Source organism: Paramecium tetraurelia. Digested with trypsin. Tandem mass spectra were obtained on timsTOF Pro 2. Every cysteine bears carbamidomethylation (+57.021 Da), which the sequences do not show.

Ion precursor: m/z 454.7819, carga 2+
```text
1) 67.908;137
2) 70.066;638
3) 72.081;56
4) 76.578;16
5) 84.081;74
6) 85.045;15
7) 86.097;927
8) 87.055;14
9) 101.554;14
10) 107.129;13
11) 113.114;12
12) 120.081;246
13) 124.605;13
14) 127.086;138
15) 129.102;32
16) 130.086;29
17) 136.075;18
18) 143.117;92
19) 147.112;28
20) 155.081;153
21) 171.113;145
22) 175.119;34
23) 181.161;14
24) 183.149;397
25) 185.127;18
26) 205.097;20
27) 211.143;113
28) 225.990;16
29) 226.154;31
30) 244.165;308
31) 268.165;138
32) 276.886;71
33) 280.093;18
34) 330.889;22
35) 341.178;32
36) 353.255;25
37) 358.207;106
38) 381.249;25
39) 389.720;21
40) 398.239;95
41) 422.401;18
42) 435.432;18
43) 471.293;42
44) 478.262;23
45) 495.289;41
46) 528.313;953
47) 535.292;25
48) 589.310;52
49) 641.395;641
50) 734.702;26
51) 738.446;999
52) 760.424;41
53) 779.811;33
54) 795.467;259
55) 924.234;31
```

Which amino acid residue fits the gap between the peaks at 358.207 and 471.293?
Spacing 113.086 -> leucine or isoleucine (L/I), residue mass 113.084.

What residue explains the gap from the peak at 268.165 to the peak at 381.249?
Here the gap is 113.084, a match for leucine or isoleucine (L/I) with its residue mass of 113.084.

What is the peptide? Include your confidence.
  LGPLGLNPK (confidence 0.99)

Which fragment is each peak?
147.112 -> y1 +K, 244.165 -> y2 +P, 358.207 -> y3 +N, 471.293 -> y4 +L, 528.313 -> y5 +G, 641.395 -> y6 +L, 738.446 -> y7 +P, 795.467 -> y8 +G, 398.239 -> y8^2, 171.113 -> b2 +LG, 268.165 -> b3 +P, 381.249 -> b4 +L, 129.102 -> y1-H2O, 130.086 -> y1-NH3, 226.154 -> y2-H2O, 341.178 -> y3-NH3, 143.117 -> a2, 353.255 -> a4, 127.086 -> int GP-CO, 155.081 -> int GP, 183.149 -> int PL-CO, 211.143 -> int PL, 495.289 -> int PLGLN, 70.066 -> imm. P, 84.081 -> imm. K-NH3, 86.097 -> imm. L/I, 87.055 -> imm. N